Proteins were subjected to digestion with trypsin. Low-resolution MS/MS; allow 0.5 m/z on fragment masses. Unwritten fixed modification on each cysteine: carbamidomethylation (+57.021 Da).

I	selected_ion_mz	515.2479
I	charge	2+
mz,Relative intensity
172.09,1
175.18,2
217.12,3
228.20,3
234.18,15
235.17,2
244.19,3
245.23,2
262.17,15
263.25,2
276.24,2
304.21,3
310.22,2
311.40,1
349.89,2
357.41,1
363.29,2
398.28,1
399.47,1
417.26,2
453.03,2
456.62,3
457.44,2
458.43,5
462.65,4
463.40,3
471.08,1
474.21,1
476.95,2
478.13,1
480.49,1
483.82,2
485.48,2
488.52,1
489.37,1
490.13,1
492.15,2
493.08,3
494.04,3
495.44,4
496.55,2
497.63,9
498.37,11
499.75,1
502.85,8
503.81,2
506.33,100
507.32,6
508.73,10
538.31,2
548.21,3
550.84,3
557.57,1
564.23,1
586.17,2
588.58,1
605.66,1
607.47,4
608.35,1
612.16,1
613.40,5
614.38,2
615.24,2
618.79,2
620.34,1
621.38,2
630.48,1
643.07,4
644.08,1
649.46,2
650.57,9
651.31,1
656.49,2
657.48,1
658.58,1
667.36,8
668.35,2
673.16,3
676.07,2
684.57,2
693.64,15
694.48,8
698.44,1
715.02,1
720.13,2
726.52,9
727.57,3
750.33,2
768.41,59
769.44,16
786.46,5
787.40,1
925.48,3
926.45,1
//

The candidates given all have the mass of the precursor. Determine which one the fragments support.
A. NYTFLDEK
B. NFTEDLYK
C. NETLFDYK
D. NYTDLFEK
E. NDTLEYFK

Option B.

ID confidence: confident
What each peak is: 234.18 [a2]; 244.19 [b2-H2O]; 262.17 [b2]; 363.29 [b3]; 458.43 [y7++]; 492.15 [b4]; 506.33 [precursor-H2O++]; 538.31 [y4]; 667.36 [y5]; 668.35 [y5 isotope]; 750.33 [y6-H2O]; 768.41 [y6]; 769.44 [y6 isotope]